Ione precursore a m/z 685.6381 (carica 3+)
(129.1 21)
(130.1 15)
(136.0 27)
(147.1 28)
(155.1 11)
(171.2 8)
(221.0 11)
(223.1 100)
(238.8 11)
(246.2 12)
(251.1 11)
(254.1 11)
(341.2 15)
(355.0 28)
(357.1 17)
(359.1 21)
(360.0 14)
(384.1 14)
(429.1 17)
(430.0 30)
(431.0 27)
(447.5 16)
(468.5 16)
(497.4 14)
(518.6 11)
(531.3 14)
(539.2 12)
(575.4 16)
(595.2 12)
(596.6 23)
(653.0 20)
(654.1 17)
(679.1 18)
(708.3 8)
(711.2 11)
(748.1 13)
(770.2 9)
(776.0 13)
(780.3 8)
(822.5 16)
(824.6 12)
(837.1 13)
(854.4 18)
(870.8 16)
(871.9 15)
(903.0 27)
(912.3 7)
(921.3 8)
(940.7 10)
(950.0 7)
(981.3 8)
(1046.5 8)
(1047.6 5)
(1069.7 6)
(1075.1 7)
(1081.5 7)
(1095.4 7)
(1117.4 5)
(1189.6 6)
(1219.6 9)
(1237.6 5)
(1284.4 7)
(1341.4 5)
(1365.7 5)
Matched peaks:
m/z 147.1: y1 +K
m/z 246.2: y2 +V
m/z 595.2: y5 +M[Oxidation]MA
m/z 981.3: y8 +QEE
m/z 1095.4: y9 +N
m/z 711.2: y12^2 +HST
m/z 854.4: y15^2 +GVM
m/z 903.0: y16^2 +P
m/z 251.1: b2 +SY
m/z 129.1: y1-H2O
m/z 223.1: a2
m/z 136.0: imm Y
Proposed peptides:
1. SYPGVMHSTNQEEM[Oxidation]MAVK 55%
2. SYPGVMHSTNQEEMM[Oxidation]AVK 35%
3. SYPGVM[Oxidation]HSTNQEEMMAVK 5%

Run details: Sample origin: Xenopus laevis. Conditions of this sample: material: egg extract; extract: biotinylated H3.3 N-terminal tail peptide pull-down, streptavidin beads. Peptides were produced with trypsin as the protease. MS/MS on Orbitrap Fusion, fragmentation by HCD. Fragment m/z values are accurate only to about 0.5.